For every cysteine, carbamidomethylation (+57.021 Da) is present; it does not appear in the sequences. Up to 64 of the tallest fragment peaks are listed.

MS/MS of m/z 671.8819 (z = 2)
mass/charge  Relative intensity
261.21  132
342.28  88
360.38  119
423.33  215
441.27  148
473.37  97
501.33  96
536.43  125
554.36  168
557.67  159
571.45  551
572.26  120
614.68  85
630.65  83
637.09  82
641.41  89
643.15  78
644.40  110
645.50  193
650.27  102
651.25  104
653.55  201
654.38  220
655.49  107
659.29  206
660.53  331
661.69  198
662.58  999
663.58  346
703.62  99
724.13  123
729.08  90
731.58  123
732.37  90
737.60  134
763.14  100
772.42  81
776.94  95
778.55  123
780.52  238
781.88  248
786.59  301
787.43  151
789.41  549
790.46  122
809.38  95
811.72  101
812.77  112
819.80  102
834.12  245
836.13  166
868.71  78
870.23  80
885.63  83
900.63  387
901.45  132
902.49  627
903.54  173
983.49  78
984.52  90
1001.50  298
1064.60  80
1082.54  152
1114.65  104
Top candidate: EVIVLDNSLVNK
P(correct): 99%
Mods: none; Observed mass: 1341.749 Da
Fragment matches: 662.58 (prec-H2O++), 902.49 (y8), 789.41 (y7), 1001.50 (y9), 423.33 (b4-H2O), 903.54 (y8 iso1), 554.36 (b5), 1082.54 (b10), 441.27 (b4), 261.21 (y2), 536.43 (b5-H2O), 790.46 (y7 iso1), 1114.65 (y10), 473.37 (y4), 501.33 (y9++), 984.52 (y9-NH3), 641.41 (a6), 342.28 (b3), 772.42 (y7-NH3), 1064.60 (b10-H2O)

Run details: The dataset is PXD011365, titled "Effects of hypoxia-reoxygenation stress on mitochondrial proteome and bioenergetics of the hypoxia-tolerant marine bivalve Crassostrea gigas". Species: Magallana gigas. Recorded for this sample: material: gill mitochondria; extract: phosphoprotein-enriched mitochondrial proteins. Enzymatic digestion was performed using trypsin. MS2 resolution: low (0.5 m/z tolerance).